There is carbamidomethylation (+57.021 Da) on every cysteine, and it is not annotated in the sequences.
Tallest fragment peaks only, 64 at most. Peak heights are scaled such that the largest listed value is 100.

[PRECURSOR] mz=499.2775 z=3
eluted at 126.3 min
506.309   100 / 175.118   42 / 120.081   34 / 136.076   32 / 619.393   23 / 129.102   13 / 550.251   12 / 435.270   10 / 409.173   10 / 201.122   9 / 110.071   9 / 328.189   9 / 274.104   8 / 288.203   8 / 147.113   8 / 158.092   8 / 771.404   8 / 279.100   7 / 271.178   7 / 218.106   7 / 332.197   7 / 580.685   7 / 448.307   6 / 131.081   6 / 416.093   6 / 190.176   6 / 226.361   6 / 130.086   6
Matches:
#1 ASDYLVDLIAFLR - 99%
Modifications: none | Precursor mass error: +1.6 ppm | Matched intensity: 76% | Observed mass: 1494.811 Da
Peak assignments:
506.309 y4
175.118 y1
120.081 immonium F
136.076 immonium Y
619.393 y5
550.251 b5
435.270 y3
328.189 int LVD
274.104 b3
288.203 y2
158.092 y1-NH3
279.100 int DY
271.178 y2-NH3
332.197 int IAF
131.081 a2

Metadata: Sampled organism(s): Homo sapiens. Recorded for this sample: strain: RT-112; material: cultured cells; genotype: empty vector control; health: urothelial carcinoma; medium: DMEM GlutaMAX with 10% fetal calf serum. The proteins underwent trypsin digestion. Recorded with HCD fragmentation (instrument: Q Exactive).